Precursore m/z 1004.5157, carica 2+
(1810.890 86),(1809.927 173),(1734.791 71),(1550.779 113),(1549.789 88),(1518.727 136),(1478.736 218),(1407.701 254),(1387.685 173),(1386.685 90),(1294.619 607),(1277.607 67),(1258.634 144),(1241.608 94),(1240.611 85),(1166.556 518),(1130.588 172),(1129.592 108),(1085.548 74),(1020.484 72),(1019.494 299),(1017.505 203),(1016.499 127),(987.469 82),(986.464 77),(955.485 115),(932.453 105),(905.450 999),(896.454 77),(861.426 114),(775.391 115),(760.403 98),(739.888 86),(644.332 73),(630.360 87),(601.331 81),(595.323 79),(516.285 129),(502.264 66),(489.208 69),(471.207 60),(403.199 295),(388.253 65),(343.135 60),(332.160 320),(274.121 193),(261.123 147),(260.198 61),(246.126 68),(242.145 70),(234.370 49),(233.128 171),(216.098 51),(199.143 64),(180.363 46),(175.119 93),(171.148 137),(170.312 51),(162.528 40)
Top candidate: VVPYAAIQFSAHEEYKR (99%)
Modifications: none | Elemental formula: C93H138N24O26 | Mass error: -2.3 ppm | Intensity explained: 65% | Cleavages seen: 11 of 16 | Species: Homo sapiens | Observed mass: 2007.017 Da | Order not shown by the fragments: P3-Y4, H12-E13, E14-K16
Peak annotations: 171.148 a2, 175.119 y1, 199.143 b2, 233.128 int. PY-CO, 261.123 int. PY, 332.160 int. PYA, 403.199 int. PYAA, 516.285 int. PYAAI, 595.323 y4, 601.331 b6, 775.391 y13++, 861.426 y6, 896.454 y15-H2O++, 905.450 y15++, 932.453 y7, 1019.494 y8, 1129.592 b11-H2O, 1130.588 b11-NH3, 1166.556 y9, 1277.607 y10-NH3, 1294.619 y10, 1407.701 y11, 1478.736 y12, 1549.789 y13, 1550.779 y13 isotope, 1809.927 y15
Further peaks fit a co-eluting peptide: LC(cam)SQMEQLEQENQQLK [z=2] - 260.198 y2, 274.121 b2, 388.253 y3, 630.360 y5, 1016.499 y8, 1386.685 y11

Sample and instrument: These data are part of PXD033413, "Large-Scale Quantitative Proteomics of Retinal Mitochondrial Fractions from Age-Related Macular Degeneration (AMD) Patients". The sample material stems from Homo sapiens. Recorded for this sample: material: retinal pigment epithelium, organelle-enriched fraction; clinical group: no AMD (Minnesota Grading System stage 1). Digest: trypsin. Instrument for these spectra: Orbitrap Fusion Lumos.